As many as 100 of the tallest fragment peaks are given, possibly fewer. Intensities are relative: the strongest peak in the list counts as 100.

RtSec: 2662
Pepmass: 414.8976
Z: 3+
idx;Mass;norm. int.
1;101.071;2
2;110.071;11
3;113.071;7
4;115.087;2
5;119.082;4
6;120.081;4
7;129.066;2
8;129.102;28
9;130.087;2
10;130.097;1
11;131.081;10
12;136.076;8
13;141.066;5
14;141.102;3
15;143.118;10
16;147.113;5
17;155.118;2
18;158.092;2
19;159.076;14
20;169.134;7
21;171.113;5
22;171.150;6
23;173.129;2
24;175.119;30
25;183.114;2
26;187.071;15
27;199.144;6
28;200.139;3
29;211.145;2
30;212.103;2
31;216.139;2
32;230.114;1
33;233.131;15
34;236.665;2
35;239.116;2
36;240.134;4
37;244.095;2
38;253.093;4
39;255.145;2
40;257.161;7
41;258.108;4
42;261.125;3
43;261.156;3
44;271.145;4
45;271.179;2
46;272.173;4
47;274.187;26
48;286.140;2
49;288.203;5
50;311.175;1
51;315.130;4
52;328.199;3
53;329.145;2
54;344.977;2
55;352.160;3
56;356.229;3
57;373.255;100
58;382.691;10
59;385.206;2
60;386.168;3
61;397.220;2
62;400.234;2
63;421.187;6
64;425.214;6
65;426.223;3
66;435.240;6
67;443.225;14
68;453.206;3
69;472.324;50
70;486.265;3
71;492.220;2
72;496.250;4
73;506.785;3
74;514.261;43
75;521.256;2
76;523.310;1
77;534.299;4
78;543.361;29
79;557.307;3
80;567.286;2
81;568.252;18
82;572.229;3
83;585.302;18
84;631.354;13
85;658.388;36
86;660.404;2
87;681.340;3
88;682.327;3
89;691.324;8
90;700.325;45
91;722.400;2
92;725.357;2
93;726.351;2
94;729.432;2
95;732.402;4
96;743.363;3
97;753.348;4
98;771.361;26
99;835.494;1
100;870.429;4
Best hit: KAGADAADAVVVR, firm
Calculated monoisotopic mass: 1241.6728 Da; Bonds covered: 11 of 12; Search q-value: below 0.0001; Stretches of unproven order: K1-A2
Assignments: y1 175.12; y2 274.19; y3 373.26; y4 472.32; y4^2 236.67; y5 543.36; y6 658.39; y7 729.43; b2 200.14; b3 257.16; b4 328.20; b5 443.23; b6 514.26; b7 585.30; b8 700.33; b9 771.36; b10 870.43; y1-17 158.09; y3-17 356.23; b2-17 183.11; b3-17 240.13; b3-18^2 120.08; b5-18 425.21; b6-18 496.25; b7-18 567.29; b9-18 753.35; a6 486.27; a7 557.31; a9 743.36; internal-AG-28 101.07; internal-AG 129.07; internal-AV-28 143.12; internal-AD-28 159.08; internal-AV 171.11; internal-VV-28 171.15; internal-AD 187.07; internal-VV 199.14; internal-GAD 244.10; internal-ADA 258.11; internal-DAV 286.14; internal-AGAD 315.13; internal-ADAA 329.15; internal-DAVV 385.21

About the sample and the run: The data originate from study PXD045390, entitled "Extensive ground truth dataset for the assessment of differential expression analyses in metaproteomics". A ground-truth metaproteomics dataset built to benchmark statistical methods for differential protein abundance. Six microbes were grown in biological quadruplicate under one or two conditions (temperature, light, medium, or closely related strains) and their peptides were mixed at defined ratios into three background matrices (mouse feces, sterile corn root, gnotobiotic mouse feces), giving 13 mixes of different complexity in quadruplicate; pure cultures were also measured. The protease used was trypsin. For these measurements the instrument was Orbitrap Exploris 480 and fragmentation was done by HCD.